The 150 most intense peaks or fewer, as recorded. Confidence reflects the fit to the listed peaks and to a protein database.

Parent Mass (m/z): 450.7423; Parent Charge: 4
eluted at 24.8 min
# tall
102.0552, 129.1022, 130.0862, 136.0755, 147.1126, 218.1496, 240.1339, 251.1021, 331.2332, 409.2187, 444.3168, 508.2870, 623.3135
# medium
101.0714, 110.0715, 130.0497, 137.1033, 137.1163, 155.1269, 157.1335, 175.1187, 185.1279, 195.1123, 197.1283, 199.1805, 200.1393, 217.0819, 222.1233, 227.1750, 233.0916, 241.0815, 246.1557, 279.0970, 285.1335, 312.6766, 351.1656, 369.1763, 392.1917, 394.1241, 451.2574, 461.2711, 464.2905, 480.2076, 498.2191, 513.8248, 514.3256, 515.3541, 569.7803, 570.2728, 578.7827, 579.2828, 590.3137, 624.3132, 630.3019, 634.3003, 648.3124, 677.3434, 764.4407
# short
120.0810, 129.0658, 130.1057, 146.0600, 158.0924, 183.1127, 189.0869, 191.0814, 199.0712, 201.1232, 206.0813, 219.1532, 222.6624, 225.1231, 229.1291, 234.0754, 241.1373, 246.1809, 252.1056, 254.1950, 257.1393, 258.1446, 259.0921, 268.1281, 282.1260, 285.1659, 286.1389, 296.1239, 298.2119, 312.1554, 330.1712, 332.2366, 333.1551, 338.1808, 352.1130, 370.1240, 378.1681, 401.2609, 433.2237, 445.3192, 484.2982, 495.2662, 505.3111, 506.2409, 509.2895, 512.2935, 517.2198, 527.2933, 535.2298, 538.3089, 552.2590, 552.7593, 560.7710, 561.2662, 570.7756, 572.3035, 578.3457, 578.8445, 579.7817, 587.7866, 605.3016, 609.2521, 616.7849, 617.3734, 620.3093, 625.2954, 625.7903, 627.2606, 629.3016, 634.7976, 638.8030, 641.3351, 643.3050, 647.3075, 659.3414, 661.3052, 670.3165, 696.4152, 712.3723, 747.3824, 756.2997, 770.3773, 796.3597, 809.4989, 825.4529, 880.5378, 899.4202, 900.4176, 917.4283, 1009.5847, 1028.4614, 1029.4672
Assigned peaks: 101.0714 (Q immonium), 102.0552 (a1), 129.1022 (y1-H2O), 130.0862 (y1-NH3), 130.1057 (y1-H2O isotope), 147.1126 (y1), 200.1393 (y2-H2O), 201.1232 (y2-NH3), 218.1496 (y2), 219.1532 (y2 isotope), 222.6624 (y4++), 240.1339 (b2-H2O), 241.1373 (b2-H2O isotope), 298.2119 (ALL internal), 331.2332 (y3), 332.2366 (y3 isotope), 369.1763 (b3-H2O), 444.3168 (y4), 445.3192 (y4 isotope), 464.2905 (y8++), 498.2191 (b4-H2O), 505.3111 (y9-NH3++), 506.2409 (b8-H2O++), 512.2935 (VRQQ internal), 513.8248 (y9++), 514.3256 (y9++ isotope), 515.3541 (y5), 570.2728 (b9-H2O++), 570.7756 (b9-H2O++ isotope), 578.3457 (y10++), 578.8445 (y10++ isotope), 627.2606 (b5-H2O), 634.3003 (b10-H2O++), 634.7976 (b10-H2O++ isotope), 643.3050 (b10++), 756.2997 (b6-H2O)
Plausible peptides: {"EKEEEEVRQQALLAK": "99%"}
Formula: C76H130N22O28
Calculated mass: 1798.9425 Da
Share of listed intensity explained: 32%
Bonds covered: 8 of 14
Protein match: DnaJ homolog subfamily C member 2 (DNAJC2, Q99543)
Organism: Homo sapiens

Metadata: The sample material stems from Homo sapiens. The protease here was trypsin. Fragmentation by HCD.